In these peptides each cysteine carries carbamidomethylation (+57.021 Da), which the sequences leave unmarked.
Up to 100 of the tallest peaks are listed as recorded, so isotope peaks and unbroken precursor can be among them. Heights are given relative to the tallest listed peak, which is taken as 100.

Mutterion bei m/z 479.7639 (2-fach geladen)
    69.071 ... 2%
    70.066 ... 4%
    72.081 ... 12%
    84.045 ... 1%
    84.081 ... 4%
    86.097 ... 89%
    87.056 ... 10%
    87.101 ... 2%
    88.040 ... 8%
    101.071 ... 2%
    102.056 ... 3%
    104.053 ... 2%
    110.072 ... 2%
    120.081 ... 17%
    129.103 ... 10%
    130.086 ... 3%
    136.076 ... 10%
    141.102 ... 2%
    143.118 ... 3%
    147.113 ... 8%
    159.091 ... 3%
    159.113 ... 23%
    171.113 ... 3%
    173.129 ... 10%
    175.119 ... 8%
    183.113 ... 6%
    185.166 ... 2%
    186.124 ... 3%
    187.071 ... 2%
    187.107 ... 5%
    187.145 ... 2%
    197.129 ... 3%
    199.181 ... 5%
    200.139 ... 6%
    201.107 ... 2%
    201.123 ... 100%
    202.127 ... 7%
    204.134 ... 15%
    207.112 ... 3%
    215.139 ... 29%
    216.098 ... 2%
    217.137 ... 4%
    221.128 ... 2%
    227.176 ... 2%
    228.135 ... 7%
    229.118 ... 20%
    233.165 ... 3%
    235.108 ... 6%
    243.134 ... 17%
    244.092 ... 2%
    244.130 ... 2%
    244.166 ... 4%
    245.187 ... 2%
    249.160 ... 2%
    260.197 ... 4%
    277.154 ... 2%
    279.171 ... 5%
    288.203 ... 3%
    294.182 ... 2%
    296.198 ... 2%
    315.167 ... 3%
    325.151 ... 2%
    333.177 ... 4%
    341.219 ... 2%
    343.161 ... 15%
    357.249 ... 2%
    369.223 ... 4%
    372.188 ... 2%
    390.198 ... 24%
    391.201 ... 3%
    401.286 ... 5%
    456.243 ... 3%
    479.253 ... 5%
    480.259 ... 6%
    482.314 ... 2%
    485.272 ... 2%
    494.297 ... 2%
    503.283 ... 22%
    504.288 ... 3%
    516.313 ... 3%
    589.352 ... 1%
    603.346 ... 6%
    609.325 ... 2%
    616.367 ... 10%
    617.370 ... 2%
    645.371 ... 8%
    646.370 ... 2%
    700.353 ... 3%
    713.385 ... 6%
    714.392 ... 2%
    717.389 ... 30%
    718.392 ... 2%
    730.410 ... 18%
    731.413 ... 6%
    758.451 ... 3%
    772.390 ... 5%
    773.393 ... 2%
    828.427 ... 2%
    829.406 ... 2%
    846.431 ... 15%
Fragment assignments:
84.05 → E-H2O immonium
84.08 → K-NH3 immonium
86.10 → L/I immonium
87.06 → N immonium
87.10 → L/I immonium 13C
88.04 → a1
102.06 → E immonium
129.10 → y1-H2O
130.09 → y1-NH3
143.12 → int(LG-CO)
147.11 → y1
171.11 → int(LG)
186.12 → y2-H2O
187.07 → int(GE)
187.11 → y2-NH3
199.18 → int(LL-CO)
200.14 → int(LN-CO)
201.12 → a2
202.13 → a2 13C
204.13 → y2
227.18 → int(LL)
228.14 → int(LN)
229.12 → b2
244.09 → int(GEG)
315.17 → a3
325.15 → b3-H2O
333.18 → y3
341.22 → int(LNL)
343.16 → b3
372.19 → y4-H2O
390.20 → y4
391.20 → y4 13C
456.24 → b4
485.27 → y5-H2O
503.28 → y5
504.29 → y5 13C
609.33 → b6-NH3
616.37 → y6
617.37 → y6 13C
713.39 → y7-NH3
714.39 → y7-NH3 13C
730.41 → y7
731.41 → y7 13C
Possible sequences:
- DLNLLGEGK [high, 99%]
Molecular formula: C41H71N11O15 | Monoisotopic mass: 957.5131 Da | Matched intensity: 59% | Source protein: Amine oxidase (PSYICH_LOCUS12640, A0A9P0GFJ3) | Precursor neutral mass: 957.513 Da

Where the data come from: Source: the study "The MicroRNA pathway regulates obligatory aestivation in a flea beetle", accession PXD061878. The specimen is from Psylliodes chrysocephalus. Experimental condition: material: whole body, adult females (pool of 4). Digestion of the proteins employed trypsin. Spectra were recorded on Q Exactive using HCD fragmentation.